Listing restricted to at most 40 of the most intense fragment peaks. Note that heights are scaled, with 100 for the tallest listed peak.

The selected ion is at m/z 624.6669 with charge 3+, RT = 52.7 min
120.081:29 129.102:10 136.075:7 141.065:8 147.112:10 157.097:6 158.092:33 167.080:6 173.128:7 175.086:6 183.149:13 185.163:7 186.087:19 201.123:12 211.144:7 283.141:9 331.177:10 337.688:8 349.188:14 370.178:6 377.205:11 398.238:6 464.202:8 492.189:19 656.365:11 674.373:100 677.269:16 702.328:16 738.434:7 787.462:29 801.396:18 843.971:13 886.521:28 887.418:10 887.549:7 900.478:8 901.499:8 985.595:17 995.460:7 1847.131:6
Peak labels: 147.112 [y1 +K], 377.205 [y3 +TE], 674.373 [y6 +PSL], 337.688 [y6++], 787.462 [y7 +L], 886.521 [y8 +V], 985.595 [y9 +V], 843.971 [y15++], 186.087 [b2 +NA], 283.141 [b3 +P], 370.178 [b4 +S], 677.269 [b6 +FC[+57.0215]], 887.418 [b8 +PL], 129.102 [y1-H2O], 656.365 [y6-H2O], 158.092 [a2], 173.128 [internal SL-CO], 183.149 [internal PL-CO], 201.123 [internal SL], 211.144 [internal PL], 492.189 [internal PSFC[+57.0215]], 702.328 [internal PSFC[+57.0215]PL], 120.081 [F immonium]
Best hit: NAPSFC[+57.0215]PLVVLPSLTEK
Match confidence: 0.99
Monoisotopic mass: 1870.9863 Da
Precursor error: -3.9 ppm
Cleavages seen: 10 of 16
Source protein: Thyroglobulin (TG, P01266)
Location: 2071-2087
Protein's organism: Homo sapiens
Observed mass: 1870.979 Da
Order taken from the database: N1-A2, F5-C6, P7-L8, P12-L14, T15-E16

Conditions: The origin of the sample is Homo sapiens. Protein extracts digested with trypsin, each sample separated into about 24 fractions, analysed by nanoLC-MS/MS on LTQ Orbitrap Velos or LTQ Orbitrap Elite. The experiment used HCD for fragmentation.